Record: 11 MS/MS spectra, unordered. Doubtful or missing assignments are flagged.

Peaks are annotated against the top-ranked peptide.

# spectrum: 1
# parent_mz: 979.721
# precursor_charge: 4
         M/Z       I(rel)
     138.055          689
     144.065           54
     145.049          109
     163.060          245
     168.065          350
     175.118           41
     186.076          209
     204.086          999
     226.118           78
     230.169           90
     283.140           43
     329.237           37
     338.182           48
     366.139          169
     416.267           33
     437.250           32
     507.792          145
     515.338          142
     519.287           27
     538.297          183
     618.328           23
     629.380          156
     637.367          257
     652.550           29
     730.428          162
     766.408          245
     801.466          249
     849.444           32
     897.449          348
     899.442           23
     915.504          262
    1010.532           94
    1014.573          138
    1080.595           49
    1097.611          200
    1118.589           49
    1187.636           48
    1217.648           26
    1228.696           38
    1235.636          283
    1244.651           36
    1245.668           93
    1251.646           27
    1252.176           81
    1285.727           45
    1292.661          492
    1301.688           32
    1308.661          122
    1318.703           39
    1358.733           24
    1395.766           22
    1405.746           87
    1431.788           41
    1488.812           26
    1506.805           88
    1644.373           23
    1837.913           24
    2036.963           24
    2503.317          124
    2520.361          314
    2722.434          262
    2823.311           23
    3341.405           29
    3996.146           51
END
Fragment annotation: none made
Proposed peptide: unidentified

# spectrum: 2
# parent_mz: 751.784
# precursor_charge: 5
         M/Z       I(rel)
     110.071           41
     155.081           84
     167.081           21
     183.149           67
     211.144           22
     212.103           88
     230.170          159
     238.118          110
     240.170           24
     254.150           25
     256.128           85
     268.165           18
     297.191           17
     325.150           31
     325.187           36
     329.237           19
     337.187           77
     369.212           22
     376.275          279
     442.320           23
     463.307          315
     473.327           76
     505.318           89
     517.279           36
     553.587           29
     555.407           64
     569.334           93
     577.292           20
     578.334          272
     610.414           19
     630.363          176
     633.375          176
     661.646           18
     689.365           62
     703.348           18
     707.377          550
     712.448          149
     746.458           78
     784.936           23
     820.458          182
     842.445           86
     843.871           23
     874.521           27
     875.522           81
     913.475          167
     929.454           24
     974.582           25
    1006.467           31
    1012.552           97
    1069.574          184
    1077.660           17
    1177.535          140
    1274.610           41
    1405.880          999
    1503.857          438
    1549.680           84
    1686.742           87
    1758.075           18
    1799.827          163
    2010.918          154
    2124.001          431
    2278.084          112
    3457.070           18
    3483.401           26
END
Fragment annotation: y(1) +K(tmt) 376.275, y(2) +S 463.307, y(3) +D 578.334, y(4) +E 707.377, y(5) +I 820.458, b(11) 1549.680, b(12) +H 1686.742, b(12)^2 843.871, b(13) +L 1799.827, b(15) +PN 2010.918, b(16) +I 2124.001, b(18) +PG 2278.084, y(4)-18 689.365, b(3)-98 569.334, b(3)-18^2 325.150, b(8)-18 1177.535, internal PG 155.081, internal LP-28 183.149, internal LP 211.144, internal PN 212.103, internal PGT-18 238.118, internal PGV 254.150, internal PGT 256.128, internal IPG 268.165, internal LPN 325.187, internal PGTL 369.212, imm. H 110.071, whole tag 230.170
Proposed peptide: (tmt)-RNS(ph)PMAQTPPC(cam)HLPNIPGVTSPGTLIEDSK(tmt) at M+2 - 0.50 / (tmt)-RNSPMAQT(ph)PPC(cam)HLPNIPGVTSPGTLIEDSK(tmt) at M+2 - 0.35
These differ only in where the modification sits.

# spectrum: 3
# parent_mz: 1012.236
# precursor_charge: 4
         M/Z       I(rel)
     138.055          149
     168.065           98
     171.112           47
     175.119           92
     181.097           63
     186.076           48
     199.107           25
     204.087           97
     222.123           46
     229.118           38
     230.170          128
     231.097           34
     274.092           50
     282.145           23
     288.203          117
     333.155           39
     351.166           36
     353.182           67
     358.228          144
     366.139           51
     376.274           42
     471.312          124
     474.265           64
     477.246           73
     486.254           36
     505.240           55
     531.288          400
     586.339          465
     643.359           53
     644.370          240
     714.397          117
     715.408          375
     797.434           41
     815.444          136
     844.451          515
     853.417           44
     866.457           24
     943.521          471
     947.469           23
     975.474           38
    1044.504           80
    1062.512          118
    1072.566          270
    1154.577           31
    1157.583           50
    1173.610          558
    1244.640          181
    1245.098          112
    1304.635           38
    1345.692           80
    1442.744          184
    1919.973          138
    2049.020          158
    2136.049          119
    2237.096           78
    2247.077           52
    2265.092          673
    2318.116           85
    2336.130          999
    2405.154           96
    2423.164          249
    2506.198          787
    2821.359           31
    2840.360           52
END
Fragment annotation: y(1) +R 175.119, y(2) +L 288.203, y(4) +GE 474.265, y(5) +G 531.288, y(6) +L 644.370, y(7) +A 715.408, y(8) +E 844.451, y(9) +V 943.521, y(10) +E 1072.566, y(11) +T 1173.610, y(12) +A 1244.640, y(13) +T 1345.692, y(14) +P 1442.744, b(1) +(tmt)-Q 358.228, b(2) +I 471.312, b(3) +N(deam) 586.339, b(4) +G 643.359, b(5) +A 714.397, b(6)-98 797.434, b(8)-98 1044.504, b(9)-98 1157.583, b(16)-98 2247.077, b(17)-98 2318.116, b(18)-98 2405.154, b(19)-98 2506.198, internal LG 171.112, internal TP-18 181.097, internal TP 199.107, internal IN(deam) 229.118, internal TE 231.097, whole tag 230.170
Proposed peptide: (tmt)-QIN(deam)GAT(ph)C(cam)SIEEEK(tmt)ESEASTPTATEVEALGGELR - 0.90
Molecular formula: C159[13C]8H276N41[15N]2O68PS
Monoisotopic mass: 4044.9128 Da
Matched intensity: 60%

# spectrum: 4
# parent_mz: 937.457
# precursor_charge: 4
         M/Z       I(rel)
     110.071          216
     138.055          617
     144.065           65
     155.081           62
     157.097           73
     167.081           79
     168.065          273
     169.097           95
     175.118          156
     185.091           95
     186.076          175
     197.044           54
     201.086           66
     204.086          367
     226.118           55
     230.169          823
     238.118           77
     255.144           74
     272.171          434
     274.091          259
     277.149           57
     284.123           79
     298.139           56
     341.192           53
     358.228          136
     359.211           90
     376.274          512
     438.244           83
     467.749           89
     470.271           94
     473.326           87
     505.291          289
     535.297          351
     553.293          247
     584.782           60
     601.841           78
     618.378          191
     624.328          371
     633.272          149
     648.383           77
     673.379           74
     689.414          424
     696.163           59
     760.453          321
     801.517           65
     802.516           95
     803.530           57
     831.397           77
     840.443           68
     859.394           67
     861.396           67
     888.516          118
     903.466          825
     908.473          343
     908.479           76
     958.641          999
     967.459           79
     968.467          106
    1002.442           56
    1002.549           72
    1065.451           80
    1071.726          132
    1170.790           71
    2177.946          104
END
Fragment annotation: y(1) +R 175.118, y(2) +P 272.171, y(4) +PT 470.271, y(9) 1065.451, b(1) +(tmt)-Q 358.228, b(2) +F 505.291, b(3) +I 618.378, b(4) +A 689.414, b(5) +A 760.453, b(6) +Q 888.516, b(7) +N 1002.549, y(2)-17 255.144, y(9)-98 967.459, internal GPA 226.118, imm. H 110.071, whole tag 230.169, y(9)-98 M+1 968.467
Proposed peptide: (tmt)-QFIAAQNLGPASGHGTPASSPSSSSLPS(ph)PM(ox)SPTPR at M+2 - 0.40 / (tmt)-QFIAAQNLGPASGHGTPASSPSSSSLPSPM(ox)S(ph)PTPR at M+2 - 0.30
These differ only in where the modification sits.

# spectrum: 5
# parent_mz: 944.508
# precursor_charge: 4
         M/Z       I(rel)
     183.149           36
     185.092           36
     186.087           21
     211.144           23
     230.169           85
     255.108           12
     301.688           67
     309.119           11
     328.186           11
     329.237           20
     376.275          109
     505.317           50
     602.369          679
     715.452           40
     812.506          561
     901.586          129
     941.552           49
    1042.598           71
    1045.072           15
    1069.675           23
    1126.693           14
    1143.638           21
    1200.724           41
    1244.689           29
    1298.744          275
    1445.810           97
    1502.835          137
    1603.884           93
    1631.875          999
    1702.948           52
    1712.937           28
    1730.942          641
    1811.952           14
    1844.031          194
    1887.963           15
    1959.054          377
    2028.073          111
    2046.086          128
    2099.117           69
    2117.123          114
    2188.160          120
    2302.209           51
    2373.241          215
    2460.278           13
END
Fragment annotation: y(1) +K(tmt) 376.275, y(2) +E 505.317, y(3) +P 602.369, y(3)^2 301.688, y(4) +L 715.452, y(5) +P 812.506, y(6) +E 941.552, y(7) +T 1042.598, y(8) +T 1143.638, y(9) +T 1244.689, b(1) +(tmt)-V 329.237, b(5) 901.586, b(7) +PA 1069.675, b(8) +G 1126.693, b(10) +GD 1298.744, b(11) +F 1445.810, b(12) +G 1502.835, b(13) +E 1631.875, b(14) +V 1730.942, b(15) +L 1844.031, b(16) +N(deam) 1959.054, b(17) +S 2046.086, b(18) +A 2117.123, b(19) +A 2188.160, b(20) +N 2302.209, b(21) +A 2373.241, b(22) +S 2460.278, b(14)-18 1712.937, b(17)-18 2028.073, b(18)-18 2099.117, a(13) 1603.884, a(14) 1702.948, internal PL-28 183.149, internal AN 186.087, internal PL 211.144, internal VLN(deam) 328.186, whole tag 230.169
Proposed peptide: (tmt)-VGGTK(tmt)PAGGDFGEVLN(deam)SAANASATTTEPLPEK(tmt) - 0.90
Molecular formula: C156[13C]12H271N38[15N]3O56
Monoisotopic mass: 3773.9932 Da
Matched intensity: 98%

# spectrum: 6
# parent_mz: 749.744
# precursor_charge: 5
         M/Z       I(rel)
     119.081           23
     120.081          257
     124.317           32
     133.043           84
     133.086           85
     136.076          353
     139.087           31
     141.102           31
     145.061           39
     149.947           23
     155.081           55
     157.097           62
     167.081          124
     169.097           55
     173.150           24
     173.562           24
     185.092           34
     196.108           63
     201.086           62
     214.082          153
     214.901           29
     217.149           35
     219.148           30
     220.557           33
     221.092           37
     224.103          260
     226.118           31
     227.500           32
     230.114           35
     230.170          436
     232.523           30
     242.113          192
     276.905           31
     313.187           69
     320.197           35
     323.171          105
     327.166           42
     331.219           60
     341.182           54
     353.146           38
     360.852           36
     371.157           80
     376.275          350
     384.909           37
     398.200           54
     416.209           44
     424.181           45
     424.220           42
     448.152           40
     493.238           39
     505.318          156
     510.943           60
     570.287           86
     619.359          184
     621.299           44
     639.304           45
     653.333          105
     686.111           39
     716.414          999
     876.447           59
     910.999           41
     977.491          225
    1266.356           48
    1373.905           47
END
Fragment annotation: none made
Proposed peptide: unknown

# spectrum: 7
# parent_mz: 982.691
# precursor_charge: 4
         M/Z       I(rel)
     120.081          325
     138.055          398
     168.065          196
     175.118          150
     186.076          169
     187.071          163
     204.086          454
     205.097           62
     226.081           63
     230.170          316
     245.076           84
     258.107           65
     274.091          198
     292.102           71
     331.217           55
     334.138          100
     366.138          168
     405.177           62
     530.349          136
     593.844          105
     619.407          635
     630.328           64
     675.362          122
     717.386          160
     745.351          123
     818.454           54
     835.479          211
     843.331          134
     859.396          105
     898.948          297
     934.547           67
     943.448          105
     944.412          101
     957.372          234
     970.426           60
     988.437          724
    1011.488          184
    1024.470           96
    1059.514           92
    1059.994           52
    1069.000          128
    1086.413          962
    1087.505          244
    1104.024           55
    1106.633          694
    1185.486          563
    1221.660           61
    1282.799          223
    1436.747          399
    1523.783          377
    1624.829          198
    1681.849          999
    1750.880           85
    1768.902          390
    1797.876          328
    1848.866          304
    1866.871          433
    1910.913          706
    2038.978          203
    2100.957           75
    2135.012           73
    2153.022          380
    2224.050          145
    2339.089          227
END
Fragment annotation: y(1) +R 175.118, y(3) +SK(tmt) 619.407, y(5) +TD 835.479, y(6) +V 934.547, y(8) +TA 1106.633, y(9) +D 1221.660, y(10)^2 +Q 675.362, y(11) +S 1436.747, y(12) +S 1523.783, y(13) +T 1624.829, y(14) +G 1681.849, y(15)^2 +N(deam) 898.948, y(16) +N 1910.913, y(17) +Q 2038.978, y(18) +N 2153.022, y(19) +A 2224.050, y(20) +D 2339.089, b(1) +(tmt)-T 331.217, b(5) 843.331, b(6) +N 957.372, b(7) +E 1086.413, b(8) +V 1185.486, y(5)-17 818.454, y(17)-17^2 1011.488, y(18)-18 2135.012, y(19)-17^2 1104.024, b(4)-98 630.328, b(5)-98 745.351, b(6)-98 859.396, b(7)-98 988.437, b(8)-98 1087.505, internal GE 187.071, internal FG 205.097, internal ED 245.076, internal GEA 258.107, internal FGE 334.138, internal FGEA 405.177, imm. F 120.081, whole tag 230.170
Proposed peptide: (tmt)-TT(ph)SEDNEVFGEADANQNN(deam)GTSSQDTAVTDSK(tmt)R - 0.90
Molecular formula: C149[13C]8H250N43[15N]2O70P
Monoisotopic mass: 3926.7333 Da
Matched intensity: 70%

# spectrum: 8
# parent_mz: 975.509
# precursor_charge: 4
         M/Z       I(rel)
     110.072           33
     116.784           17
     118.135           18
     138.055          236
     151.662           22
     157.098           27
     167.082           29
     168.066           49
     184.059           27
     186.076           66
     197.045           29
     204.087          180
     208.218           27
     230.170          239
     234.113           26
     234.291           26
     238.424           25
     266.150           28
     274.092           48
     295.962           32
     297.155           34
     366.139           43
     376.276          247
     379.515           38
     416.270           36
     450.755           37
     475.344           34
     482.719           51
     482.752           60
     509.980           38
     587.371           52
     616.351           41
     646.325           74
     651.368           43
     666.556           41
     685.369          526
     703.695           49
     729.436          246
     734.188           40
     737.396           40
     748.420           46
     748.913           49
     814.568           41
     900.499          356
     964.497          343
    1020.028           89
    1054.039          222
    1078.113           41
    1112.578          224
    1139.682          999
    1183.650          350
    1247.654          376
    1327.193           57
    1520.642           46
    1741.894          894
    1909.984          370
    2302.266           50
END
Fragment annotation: y(1) +K(tmt) 376.276, y(4) +GM(ox)A 651.368, y(7) +PTN(deam) 964.497, y(7)^2 482.752, y(10) +PSV 1247.654, b(2) +(tmt)-VS 416.270, b(5) +GPD 685.369, b(7) +PK(tmt) 1139.682, b(13) 1741.894, b(15) +PA 1909.984, b(18)^2 +QSV 1112.578, y(4)-64 587.371, y(7)-64 900.499, y(7)-64^2 450.755, y(10)-64 1183.650, b(17)-18^2 1054.039, internal PAQ 297.155, whole tag 230.170
Proposed peptide: (tmt)-VSGPDPK(tmt)PGSNC(cam)SPAQSVLSEVPSVPTN(deam)GM(ox)AK(tmt) - 0.90
Molecular formula: C158[13C]12H279N40[15N]3O56S2
Monoisotopic mass: 3898.0061 Da
Matched intensity: 72%

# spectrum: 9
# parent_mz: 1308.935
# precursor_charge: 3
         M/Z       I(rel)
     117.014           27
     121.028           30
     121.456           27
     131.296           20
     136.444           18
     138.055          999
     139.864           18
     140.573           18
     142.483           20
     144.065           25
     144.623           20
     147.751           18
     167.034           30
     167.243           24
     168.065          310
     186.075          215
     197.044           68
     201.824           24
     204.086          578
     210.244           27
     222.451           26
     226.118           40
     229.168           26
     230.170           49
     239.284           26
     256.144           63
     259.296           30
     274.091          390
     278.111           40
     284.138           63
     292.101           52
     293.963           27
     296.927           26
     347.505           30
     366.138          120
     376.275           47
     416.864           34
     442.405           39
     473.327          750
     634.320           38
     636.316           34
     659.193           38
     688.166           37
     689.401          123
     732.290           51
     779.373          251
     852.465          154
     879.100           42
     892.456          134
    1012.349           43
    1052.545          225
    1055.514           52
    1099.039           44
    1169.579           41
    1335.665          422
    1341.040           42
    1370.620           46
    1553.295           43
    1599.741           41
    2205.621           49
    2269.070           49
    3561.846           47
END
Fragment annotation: y(1) +K(tmt) 376.275, y(2) +P 473.327, y(4) +SE 689.401, y(5) +Y 852.465, y(7) +AE 1052.545, y(9) +PW 1335.665, b(5) 779.373, b(6) +L 892.456, b(7) +Y 1055.514, b(8) +N 1169.579, b(10) +NS 1370.620, b(12) +TQ 1599.741, whole tag 230.170
Proposed peptide: (tmt)-SEGFELYNNSTQN(deam)GS(ph)PESPQLPWAEYSEPK(tmt) - 0.50 / (tmt)-SEGFELYNNSTQNGSPES(ph)PQLPWAEYSEPK(tmt) at M+1 - 0.20 / (tmt)-SEGFELYNNSTQNGS(ph)PESPQLPWAEYSEPK(tmt) at M+1 - 0.15

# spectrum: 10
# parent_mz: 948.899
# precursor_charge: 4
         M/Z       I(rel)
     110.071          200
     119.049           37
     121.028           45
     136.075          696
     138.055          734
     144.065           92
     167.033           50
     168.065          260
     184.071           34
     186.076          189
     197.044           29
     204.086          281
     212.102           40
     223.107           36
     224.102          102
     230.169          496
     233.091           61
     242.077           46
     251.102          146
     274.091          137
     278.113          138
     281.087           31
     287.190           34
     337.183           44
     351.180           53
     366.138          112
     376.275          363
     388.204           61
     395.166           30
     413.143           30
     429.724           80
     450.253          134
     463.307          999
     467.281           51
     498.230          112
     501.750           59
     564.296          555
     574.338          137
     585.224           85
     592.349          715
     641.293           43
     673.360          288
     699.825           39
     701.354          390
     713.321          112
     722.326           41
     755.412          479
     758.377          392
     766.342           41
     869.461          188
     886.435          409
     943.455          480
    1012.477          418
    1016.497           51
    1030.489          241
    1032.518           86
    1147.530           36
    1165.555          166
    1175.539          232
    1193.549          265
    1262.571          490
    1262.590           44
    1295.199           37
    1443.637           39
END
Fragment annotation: y(1) +K(tmt) 376.275, y(2) +S 463.307, y(3) +E 592.349, y(4) +Y 755.412, y(5) +N 869.461, y(6) +Y 1032.518, b(1) +(tmt)-G 287.190, b(2) +Y 450.253, b(3) +N 564.296, b(4) +H 701.354, b(4)^2 351.180, b(5) +G 758.377, b(6) +Q 886.435, b(7) +G 943.455, b(8) +S 1030.489, b(9) +Y 1193.549, b(11) +SY 1443.637, b(11)^2 722.326, y(3)-18 574.338, b(8)-18 1012.477, b(9)-18 1175.539, b(10)-18 1262.571, b(11)-18^2 713.321, a(4) 673.360, a(9) 1165.555, internal PGG 212.102, internal SY-28 223.107, internal SY-18 233.091, internal SY 251.102, internal YN 278.113, imm. H 110.071, imm. Y 136.075, whole tag 230.169
Proposed peptide: (tmt)-GYNHGQGSYSYSNSYNS(ph)PGGGGGSDYNYESK(tmt) at M+1 - 0.50 / (tmt)-GYNHGQGSYSYS(ph)NSYNSPGGGGGSDYNYESK(tmt) at M+1 - 0.20 / (tmt)-GYNHGQGSYSYSNS(ph)YNSPGGGGGSDYNYESK(tmt) at M+1 - 0.15 / (tmt)-GYNHGQGSYSYSNSYNSPGGGGGS(ph)DYNYESK(tmt) at M+1 - 0.05
These differ only in where the modification sits.

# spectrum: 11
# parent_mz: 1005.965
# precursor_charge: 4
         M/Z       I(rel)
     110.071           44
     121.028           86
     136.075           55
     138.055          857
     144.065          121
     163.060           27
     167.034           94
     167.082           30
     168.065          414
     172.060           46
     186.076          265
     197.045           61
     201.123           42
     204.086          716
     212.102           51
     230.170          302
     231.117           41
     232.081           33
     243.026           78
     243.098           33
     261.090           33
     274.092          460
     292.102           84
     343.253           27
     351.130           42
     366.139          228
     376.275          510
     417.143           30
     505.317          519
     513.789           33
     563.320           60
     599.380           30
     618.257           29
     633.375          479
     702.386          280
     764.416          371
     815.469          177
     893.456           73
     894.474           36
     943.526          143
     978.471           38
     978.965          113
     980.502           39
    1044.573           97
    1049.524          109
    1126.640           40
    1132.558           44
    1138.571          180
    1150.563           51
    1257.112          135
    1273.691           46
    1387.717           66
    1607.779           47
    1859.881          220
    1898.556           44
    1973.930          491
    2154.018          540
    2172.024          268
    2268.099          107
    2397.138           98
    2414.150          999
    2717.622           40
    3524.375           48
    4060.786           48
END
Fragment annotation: y(1) +K(tmt) 376.275, y(2) +E 505.317, y(3) +Q 633.375, y(4) +M 764.416, y(5) +E 893.456, b(1) +(tmt)-L 343.253, b(4) +TEE 702.386, b(5) +L 815.469, b(6) +Q 943.526, b(7) +T 1044.573, y(8)-98 1150.563, b(17)-17 2154.018, imm. H 110.071, imm. Y 136.075, whole tag 230.170
Proposed peptide: (tmt)-LTEELQTVENGYHDNPTLEVMETS(ph)SEMQEK(tmt) at M+1 - 0.45 / (tmt)-LTEELQT(ph)VENGYHDNPTLEVMETSSEMQEK(tmt) at M+1 - 0.15 / (tmt)-LTEELQTVENGYHDNPTLEVMET(ph)SSEMQEK(tmt) at M+1 - 0.10 / (tmt)-LTEELQTVENGYHDNPTLEVMETSS(ph)EMQEK(tmt) at M+1 - 0.05
These differ only in where the modification sits.

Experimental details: Taxon: Homo sapiens. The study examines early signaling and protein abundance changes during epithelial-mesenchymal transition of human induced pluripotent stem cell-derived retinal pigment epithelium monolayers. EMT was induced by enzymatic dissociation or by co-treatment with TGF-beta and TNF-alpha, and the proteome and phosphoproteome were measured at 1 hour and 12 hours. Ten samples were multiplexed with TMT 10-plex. The peptides come from proteins digested with trypsin. Run on Q Exactive. The peak lists were processed by MaxQuant, which moves fragments of known charge to their 1+ m/z.